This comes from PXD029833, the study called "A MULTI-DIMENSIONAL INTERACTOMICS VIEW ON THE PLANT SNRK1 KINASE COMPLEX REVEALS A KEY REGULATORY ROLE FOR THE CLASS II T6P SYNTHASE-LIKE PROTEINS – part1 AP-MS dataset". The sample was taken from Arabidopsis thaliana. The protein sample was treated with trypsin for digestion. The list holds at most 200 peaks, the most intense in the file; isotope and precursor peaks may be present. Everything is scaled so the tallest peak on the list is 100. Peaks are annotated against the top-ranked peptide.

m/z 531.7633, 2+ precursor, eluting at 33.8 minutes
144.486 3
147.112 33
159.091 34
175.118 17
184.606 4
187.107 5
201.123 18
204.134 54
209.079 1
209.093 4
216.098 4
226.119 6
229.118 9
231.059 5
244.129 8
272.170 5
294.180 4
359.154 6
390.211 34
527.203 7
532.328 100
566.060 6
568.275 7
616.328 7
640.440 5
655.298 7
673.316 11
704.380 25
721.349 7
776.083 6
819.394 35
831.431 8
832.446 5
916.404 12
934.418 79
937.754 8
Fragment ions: 934.42 [y_9], 204.13 [y_2], 819.39 [y_8], 390.21 [y_3], 159.09 [imm(W)], 147.11 [y_1], 704.38 [y_7], 201.12 [internal SL], 916.40 [b_9], 673.32 [b_7], 244.13 [b_2], 655.30 [b_7-H2O], 359.15 [b_3], 226.12 [b_2-H2O], 187.11 [y_2-NH3], 231.06 [internal DD]
Candidate: KDDGGSLWGK
Confidence: 0.99
Could also be: none close
Modifications: none | Formula: C46H71N13O16 | Error: -2.0 ppm | Neutral mass: 1061.512 Da | Residues the ladder does not order: G4-L7